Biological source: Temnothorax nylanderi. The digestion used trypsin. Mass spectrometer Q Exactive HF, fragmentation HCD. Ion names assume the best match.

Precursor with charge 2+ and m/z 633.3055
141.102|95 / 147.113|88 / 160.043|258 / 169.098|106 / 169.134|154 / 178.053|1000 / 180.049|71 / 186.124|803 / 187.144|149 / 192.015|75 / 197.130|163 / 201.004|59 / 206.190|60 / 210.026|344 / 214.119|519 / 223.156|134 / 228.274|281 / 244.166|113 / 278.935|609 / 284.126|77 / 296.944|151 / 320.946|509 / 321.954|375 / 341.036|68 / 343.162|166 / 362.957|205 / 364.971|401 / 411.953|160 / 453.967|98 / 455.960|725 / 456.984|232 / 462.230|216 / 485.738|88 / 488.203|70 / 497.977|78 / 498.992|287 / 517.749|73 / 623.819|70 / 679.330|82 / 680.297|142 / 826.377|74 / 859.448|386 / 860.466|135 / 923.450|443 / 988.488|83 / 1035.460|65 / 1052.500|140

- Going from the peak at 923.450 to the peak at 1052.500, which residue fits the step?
  Between the peaks lies a gap of 129.050, matching glutamate (E), for which the residue mass is 129.043.

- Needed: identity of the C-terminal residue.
  Residue: lysine (K).

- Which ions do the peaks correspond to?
  m/z 147.113: y(1) +K
m/z 244.166: y(2) +P
m/z 679.330: y(5) +C[Carbamidomethyl]M[Oxidation]K
m/z 923.450: y(7) +PF
m/z 462.230: y(7)^2+
m/z 1052.500: y(8) +E
m/z 214.119: b(2) +NV
m/z 343.162: b(3) +E
m/z 859.448: y(7)-64
m/z 988.488: y(8)-64
m/z 1035.460: y(8)-17
m/z 517.749: y(8)-18^2+
m/z 186.124: a(2)

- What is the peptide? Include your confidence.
  NVEPFC[Carbamidomethyl]M[Oxidation]KPK
Confidence: confident, 99%
Other contenders: none

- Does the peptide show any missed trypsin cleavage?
  None present.